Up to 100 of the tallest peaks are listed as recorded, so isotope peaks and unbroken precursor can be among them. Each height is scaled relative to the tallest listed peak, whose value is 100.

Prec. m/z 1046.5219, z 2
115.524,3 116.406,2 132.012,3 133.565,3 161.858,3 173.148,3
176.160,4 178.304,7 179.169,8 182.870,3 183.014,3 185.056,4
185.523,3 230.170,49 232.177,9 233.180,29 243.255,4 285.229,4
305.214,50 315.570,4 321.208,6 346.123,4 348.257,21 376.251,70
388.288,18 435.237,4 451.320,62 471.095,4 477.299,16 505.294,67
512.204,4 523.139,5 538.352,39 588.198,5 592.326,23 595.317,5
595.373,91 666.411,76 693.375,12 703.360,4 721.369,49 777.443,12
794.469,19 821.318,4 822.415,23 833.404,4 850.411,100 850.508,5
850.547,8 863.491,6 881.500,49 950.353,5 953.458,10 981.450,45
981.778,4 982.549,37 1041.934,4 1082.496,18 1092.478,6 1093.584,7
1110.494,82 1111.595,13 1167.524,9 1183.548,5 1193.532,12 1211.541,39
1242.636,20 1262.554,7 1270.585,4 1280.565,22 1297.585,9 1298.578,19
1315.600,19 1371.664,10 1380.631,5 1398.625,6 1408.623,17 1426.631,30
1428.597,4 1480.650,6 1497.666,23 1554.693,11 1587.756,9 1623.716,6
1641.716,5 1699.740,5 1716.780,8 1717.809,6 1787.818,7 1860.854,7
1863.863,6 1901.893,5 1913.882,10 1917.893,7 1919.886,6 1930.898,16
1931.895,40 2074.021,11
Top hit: (+304.21)-AESEEMETSQAGSK(+304.21) (confident, 99%)
Elemental formula: C73[13C]14H144N18[15N]4O34S | Monoisotopic mass: 2091.0287 Da | Error: +0.3 ppm | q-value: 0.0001 | Source protein: Heat shock 70 kDa protein 4 (Hspa4, Q61316) | Protein positions: 546-559 | Protein's organism: Mus musculus | Neutral mass: 2091.029 Da
Marked peaks:
* 305.214 = tag ion
* 346.123 = internal ESE
* 348.257 = a_1
* 376.251 = b_1
* 451.320 = y_1
* 477.299 = a_2
* 505.294 = b_2
* 538.352 = y_2
* 592.326 = b_3
* 595.373 = y_3
* 666.411 = y_4
* 693.375 = a_4
* 703.360 = b_4-H2O
* 721.369 = b_4
* 777.443 = y_5-NH3
* 794.469 = y_5
* 822.415 = a_5
* 850.411 = b_5
* 863.491 = y_6-H2O
* 881.500 = y_6
* 953.458 = a_6
* 981.450 = b_6
* 982.549 = y_7
* 1082.496 = a_7
* 1092.478 = b_7-H2O
* 1093.584 = y_8-H2O
* 1110.494 = b_7
* 1111.595 = y_8
* 1183.548 = a_8
* 1193.532 = b_8-H2O
* 1211.541 = b_8
* 1242.636 = y_9
* 1270.585 = a_9
* 1280.565 = b_9-H2O
* 1298.578 = b_9
* 1371.664 = y_10
* 1408.623 = b_10-H2O
* 1426.631 = b_10
* 1480.650 = b_11-NH3
* 1497.666 = b_11
* 1554.693 = b_12
* 1587.756 = y_12
* 1623.716 = b_13-H2O
* 1641.716 = b_13
* 1716.780 = y_13

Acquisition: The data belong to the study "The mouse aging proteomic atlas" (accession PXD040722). Species: Mus musculus. Tissue pulverised in liquid nitrogen; whole-tissue lysate in Laemmli buffer or low-soluble fraction after SDS/water washes; S-Trap trypsin digestion, TMT16plex labelling, high-pH RP fractionation; nano-LC C18 on Orbitrap Fusion Lumos, positive DDA. Sample conditions: strain: C57BL/6J; genotype: wild type; mixed in run: ages 6, 15, 24 and 30 months. The proteins were cleaved with trypsin. Tandem mass spectra were obtained on Orbitrap Fusion Lumos.